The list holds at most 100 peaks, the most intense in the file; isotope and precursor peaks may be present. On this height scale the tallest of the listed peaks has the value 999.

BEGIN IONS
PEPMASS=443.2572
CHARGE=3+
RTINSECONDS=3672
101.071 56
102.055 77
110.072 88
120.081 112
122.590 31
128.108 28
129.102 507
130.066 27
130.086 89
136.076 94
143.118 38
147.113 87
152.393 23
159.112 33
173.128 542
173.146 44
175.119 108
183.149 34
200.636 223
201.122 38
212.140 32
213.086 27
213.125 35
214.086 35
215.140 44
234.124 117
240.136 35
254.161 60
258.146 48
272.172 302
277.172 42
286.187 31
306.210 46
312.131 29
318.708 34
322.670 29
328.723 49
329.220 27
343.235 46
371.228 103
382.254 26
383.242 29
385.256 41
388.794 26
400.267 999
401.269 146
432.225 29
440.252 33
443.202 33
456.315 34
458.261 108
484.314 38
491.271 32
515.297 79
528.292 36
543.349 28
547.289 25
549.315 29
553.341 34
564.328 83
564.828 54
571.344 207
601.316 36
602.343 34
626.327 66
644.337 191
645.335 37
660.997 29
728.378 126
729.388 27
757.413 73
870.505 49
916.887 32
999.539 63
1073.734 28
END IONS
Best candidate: TVKELIEDPRK, 99%
Monoisotopic mass: 1326.7507 Da | Matched intensity: 67% | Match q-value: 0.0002 | Species: Saccharomyces cerevisiae | Measured neutral mass: 1326.750 Da
Annotated peaks:
102.055	immonium E
129.102	y1-H2O
130.086	y1-NH3
147.113	y1
173.128	a2
200.636	y3^2+
201.122	b2
213.086	int DP
254.161	int PR
258.146	y4^2+
277.172	b5-H2O^2+
286.187	y2-NH3
322.670	y5^2+
329.220	b3
371.228	int KEL
382.254	y3-H2O
383.242	y3-NH3
400.267	y3
401.269	y3 isotope
440.252	b4-H2O
458.261	b4
484.314	int KELI
491.271	y8-H2O^2+
515.297	y4
543.349	a5
553.341	b5-H2O
564.328	y9^2+
564.828	y9^2+ isotope
571.344	b5
626.327	y5-H2O
644.337	y5
645.335	y5 isotope
757.413	y6
870.505	y7
999.539	y8

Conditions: Material from Saccharomyces cerevisiae was analysed. Conditions of this sample: material: mitochondria. Cleaved with trypsin. Recorded on Orbitrap Exploris 480.